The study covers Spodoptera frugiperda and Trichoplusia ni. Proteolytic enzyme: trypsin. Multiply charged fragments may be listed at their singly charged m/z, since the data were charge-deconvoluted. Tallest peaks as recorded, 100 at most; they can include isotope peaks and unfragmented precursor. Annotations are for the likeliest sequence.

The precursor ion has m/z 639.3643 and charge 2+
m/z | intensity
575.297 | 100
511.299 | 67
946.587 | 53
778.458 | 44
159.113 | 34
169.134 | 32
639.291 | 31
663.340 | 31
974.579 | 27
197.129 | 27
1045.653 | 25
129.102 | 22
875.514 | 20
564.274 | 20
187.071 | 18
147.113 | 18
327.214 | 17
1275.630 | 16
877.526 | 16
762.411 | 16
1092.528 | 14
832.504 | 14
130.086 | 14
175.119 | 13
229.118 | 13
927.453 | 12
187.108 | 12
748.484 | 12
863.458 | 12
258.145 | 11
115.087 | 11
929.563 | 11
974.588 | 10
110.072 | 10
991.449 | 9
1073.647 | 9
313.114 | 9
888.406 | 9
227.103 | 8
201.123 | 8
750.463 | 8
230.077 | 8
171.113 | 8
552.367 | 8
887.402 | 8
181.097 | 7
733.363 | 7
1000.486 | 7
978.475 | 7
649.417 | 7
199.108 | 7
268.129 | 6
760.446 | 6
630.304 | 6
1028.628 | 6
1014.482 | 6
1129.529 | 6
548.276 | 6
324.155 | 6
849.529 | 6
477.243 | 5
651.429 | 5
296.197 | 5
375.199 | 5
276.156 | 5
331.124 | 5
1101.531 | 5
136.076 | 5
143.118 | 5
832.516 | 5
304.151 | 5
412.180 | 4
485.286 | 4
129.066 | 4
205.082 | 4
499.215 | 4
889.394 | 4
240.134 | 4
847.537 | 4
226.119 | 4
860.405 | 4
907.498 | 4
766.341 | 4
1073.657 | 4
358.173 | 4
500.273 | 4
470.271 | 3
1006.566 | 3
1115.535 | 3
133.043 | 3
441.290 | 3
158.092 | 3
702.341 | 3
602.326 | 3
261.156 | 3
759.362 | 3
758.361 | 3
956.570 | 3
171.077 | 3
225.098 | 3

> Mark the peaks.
{"205.082": "y2 +EG", "304.151": "y3 +V", "500.273": "y5 +PV", "171.113": "b2 +GL", "327.214": "b3 +R", "552.367": "b5 +PK", "649.417": "b6 +P", "778.458": "b7 +E", "875.514": "b8 +P", "974.579": "b9 +V", "1073.647": "b10 +V", "187.071": "y2-H2O", "760.446": "b7-H2O", "956.570": "b9-H2O", "143.118": "a2", "750.463": "a7", "946.587": "a9", "1045.653": "a10"}

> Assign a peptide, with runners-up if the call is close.
- GLRPKPEPVVEG, probability 99%

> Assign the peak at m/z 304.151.
The identity of the m/z 304.151 peak is y3: the last 3 residues (VEG), charge 1+.

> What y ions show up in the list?
y2, y3 and y5.